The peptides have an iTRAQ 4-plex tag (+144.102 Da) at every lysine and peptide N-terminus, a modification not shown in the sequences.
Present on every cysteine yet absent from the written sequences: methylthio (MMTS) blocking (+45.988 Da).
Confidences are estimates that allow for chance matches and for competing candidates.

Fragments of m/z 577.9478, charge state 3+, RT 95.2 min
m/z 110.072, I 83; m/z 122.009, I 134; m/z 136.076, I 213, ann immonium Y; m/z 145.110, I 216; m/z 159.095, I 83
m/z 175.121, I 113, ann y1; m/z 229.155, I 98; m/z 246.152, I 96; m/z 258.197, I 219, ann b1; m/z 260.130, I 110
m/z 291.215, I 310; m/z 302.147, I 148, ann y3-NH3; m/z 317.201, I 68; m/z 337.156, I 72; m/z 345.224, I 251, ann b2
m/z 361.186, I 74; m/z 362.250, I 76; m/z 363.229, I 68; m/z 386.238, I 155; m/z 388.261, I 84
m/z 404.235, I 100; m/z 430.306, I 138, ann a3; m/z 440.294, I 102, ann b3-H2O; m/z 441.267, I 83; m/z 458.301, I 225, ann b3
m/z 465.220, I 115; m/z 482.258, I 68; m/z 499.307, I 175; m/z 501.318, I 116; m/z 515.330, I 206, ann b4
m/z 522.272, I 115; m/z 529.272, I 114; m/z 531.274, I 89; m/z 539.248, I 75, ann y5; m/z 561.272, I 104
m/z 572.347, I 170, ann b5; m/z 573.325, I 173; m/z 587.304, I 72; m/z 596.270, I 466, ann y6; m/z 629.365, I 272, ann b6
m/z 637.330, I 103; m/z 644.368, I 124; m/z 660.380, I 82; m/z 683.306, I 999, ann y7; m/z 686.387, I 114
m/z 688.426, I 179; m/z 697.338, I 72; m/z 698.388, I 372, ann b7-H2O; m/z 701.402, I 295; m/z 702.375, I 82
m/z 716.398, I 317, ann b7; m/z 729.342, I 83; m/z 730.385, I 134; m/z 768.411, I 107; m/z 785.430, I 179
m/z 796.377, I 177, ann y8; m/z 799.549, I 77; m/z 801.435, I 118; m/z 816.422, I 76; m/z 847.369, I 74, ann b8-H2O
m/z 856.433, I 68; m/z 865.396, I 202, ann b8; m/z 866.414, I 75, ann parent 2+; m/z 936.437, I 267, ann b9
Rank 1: ISIGGGSCAISGGYGSR (confidence 0.99)
Formula: C68[13C]3H118N21[15N]O24S2 | Monoisotopic mass: 1730.8202 Da | Intensity explained: 51% | Precursor neutral mass: 1730.822 Da

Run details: Sample species: Acidithiobacillus ferrooxidans ATCC 53993. The sample: strain: ATCC 53993; material: cells; itraq mix: control (114), adapted to 100 mM CdSO4 (115), 60 min shock in 75 mM CdSO4 (116). The protease here was trypsin. The instrument was TripleTOF 5600.